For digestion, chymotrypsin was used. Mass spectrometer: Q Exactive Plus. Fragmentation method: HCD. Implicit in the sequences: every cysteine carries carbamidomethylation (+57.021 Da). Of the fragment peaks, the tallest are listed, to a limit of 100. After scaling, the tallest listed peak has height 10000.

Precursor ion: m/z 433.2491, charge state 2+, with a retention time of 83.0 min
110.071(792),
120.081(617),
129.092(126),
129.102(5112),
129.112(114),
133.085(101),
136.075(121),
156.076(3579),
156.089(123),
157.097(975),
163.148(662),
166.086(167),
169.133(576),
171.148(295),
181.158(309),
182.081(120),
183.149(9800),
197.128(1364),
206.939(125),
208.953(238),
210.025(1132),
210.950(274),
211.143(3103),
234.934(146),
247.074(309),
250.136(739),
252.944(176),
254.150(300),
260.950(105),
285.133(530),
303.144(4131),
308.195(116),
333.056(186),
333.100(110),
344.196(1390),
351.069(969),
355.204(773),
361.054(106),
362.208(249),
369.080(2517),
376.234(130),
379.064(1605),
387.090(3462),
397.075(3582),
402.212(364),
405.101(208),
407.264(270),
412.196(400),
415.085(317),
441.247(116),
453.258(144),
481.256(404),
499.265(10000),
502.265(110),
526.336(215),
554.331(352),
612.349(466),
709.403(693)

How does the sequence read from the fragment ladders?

In neutral form, the 2+ precursor at m/z 433.2491 has a mass of 864.484 Da.

y ions, from the C-terminus, starting at water plus a proton (19.018):
y1 156.076: +137.058 = H
y2 303.144: +147.068 = F
y3 402.212: +99.068 = V
y4 499.265: +97.053 = P
y5 612.349: +113.084 = L/I
y6 709.403: +97.054 = P
From: last y ion; to: whole peptide (MH+); difference: 156.09 = possibly R, or G + V

b series, read from the N-terminus, beginning at a proton (1.007):
b ion 157.097: +156.090 = possibly R, or G + V
b ion 254.150: +97.053 = P

Result: [156.090]PLPVFH, incomplete where a mass is shown. I and L are not distinguished.

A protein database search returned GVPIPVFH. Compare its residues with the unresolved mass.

GV accounts for the 156.090 gap (calc. 156.090).
Its calculated mass is 864.486 Da, and the precursor gives 864.484.

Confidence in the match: 99%
Annotated peaks:
- 110.071: imm H
- 120.081: imm F
- 129.102: a2
- 156.076: y1
- 157.097: b2
- 169.133: int(VP-CO)
- 183.149: int(PI-CO)
- 197.128: int(VP)
- 211.143: int(PI)
- 250.136: y4^2+
- 254.150: b3
- 285.133: y2-H2O
- 303.144: y2
- 308.195: int(PIP)
- 344.196: int(PVF)
- 355.204: y6^2+
- 402.212: y3
- 407.264: int(VPIP)
- 481.256: y4-H2O
- 499.265: y4
- 554.331: int(PIPVF)
- 612.349: y5
- 709.403: y6